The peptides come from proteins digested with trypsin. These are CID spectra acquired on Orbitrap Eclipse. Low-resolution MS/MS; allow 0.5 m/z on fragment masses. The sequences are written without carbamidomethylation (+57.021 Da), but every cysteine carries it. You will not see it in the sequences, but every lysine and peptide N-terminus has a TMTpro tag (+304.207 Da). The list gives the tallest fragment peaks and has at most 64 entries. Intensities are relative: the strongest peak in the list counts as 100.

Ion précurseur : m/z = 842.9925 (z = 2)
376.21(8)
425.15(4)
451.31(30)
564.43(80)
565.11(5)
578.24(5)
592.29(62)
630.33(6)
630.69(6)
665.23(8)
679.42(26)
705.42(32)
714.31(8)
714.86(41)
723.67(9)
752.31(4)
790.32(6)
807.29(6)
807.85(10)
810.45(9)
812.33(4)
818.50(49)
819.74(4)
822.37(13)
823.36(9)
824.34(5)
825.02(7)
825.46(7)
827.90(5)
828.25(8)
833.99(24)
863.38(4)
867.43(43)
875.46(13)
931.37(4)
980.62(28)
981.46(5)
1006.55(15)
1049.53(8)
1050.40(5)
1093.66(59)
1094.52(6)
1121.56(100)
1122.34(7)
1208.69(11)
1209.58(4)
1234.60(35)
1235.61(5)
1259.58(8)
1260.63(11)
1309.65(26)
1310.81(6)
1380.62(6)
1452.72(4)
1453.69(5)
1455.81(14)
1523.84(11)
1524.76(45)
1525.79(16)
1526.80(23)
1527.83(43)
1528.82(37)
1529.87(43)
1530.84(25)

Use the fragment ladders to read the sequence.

Precursor m/z 842.9925, charge 2+, neutral mass 1683.970 Da.

y ladder from the C-terminus, baseline water + proton = 19.018:
y1 451.31: +432.29 = K(+304.21)
y2 564.43: +113.12 = L/I
y3 679.42: +114.99 = D
y4 810.45: +131.03 = M
y5 867.43: +56.98 = G
y6 980.62: +113.19 = L/I
y7 1093.66: +113.04 = L/I
y8 1208.69: +115.03 = D
y9 1309.65: +100.96 = T
Spacing between the final y ion and MH+: 375.33 = A with the terminal +304.21

b series, N-terminal end first, starting from the mass of a proton (1.007):
b1 376.21: +375.20 = A with the terminal +304.21
b3 592.29: +216.08 = perhaps D + T, or E + S (order unknown)
b4 705.42: +113.13 = L/I
b5 818.50: +113.08 = L/I
b6 875.46: +56.96 = G
b7 1006.55: +131.09 = M
b8 1121.56: +115.01 = D
b9 1234.60: +113.04 = L/I
Subtracting water and the last b ion from MH+: 432.37 = K(+304.21)

Peptide: ATDILGMDIK | calculated mass: 1683.973 Da. The mass differences alone cannot distinguish L from I.

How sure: very high
Peak identities: 451.31 [y1], 564.43 [y2], 679.42 [y3], 810.45 [y4], 867.43 [y5], 980.62 [y6], 1093.66 [y7], 1208.69 [y8], 1309.65 [y9], 376.21 [b1], 592.29 [b3], 705.42 [b4], 818.50 [b5], 875.46 [b6], 1006.55 [b7], 1121.56 [b8], 1234.60 [b9], 833.99 [prec-18^2], 981.46 [y6 iso1], 1094.52 [y7 iso1], 1209.58 [y8 iso1], 1235.61 [b9 iso1], 1310.81 [y9 iso1]